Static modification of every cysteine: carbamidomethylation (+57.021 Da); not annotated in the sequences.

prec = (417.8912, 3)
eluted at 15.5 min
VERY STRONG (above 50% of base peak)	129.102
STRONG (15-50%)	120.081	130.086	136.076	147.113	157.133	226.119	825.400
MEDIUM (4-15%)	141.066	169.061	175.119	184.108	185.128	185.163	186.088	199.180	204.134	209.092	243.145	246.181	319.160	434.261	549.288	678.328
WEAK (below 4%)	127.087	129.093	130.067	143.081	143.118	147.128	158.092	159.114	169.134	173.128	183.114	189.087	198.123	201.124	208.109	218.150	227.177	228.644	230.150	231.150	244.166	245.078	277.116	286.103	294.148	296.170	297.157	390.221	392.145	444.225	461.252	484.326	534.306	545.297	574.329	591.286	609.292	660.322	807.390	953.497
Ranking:
1) LANKFEDSTVK: 99%
Modified residues: none
Elemental formula: C55H90N14O19
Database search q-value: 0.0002
Protein: Protein disulfide-isomerase A3 (PDIA3, Q8JG64)
Species: Gallus gallus
Observed mass: 1250.652 Da
Order not fixed by the main ion series: L1-A2, S8-T9
Peak annotations:
147.113  y1
246.181  y2
434.261  y4
549.288  y5
678.328  y6
825.400  y7
953.497  y8
185.128  b2
574.329  b5
129.102  y1-H2O
130.086  y1-NH3
660.322  y6-H2O
807.390  y7-H2O
157.133  a2
158.092  internal-AN-CO
173.128  internal-TV-CO
183.114  internal-TV-H2O
186.088  internal-AN
189.087  internal-ST
201.124  internal-TV
243.145  internal-NK
245.078  internal-ED
277.116  internal-FE
392.145  internal-FED
461.252  internal-ANKF
120.081  F immonium

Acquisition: Material from Gallus gallus was analysed. Recorded for this sample: material: enrichment culture cell pellet from caecal digesta; treatment: 13C-labelled myo-inositol, 1 mM; dose: 1 mM; time: 8 hour incubation; medium: anaerobic minimal medium, 39 °C. Proteolytic enzyme: trypsin. Data were collected with HCD fragmentation on Q Exactive HF.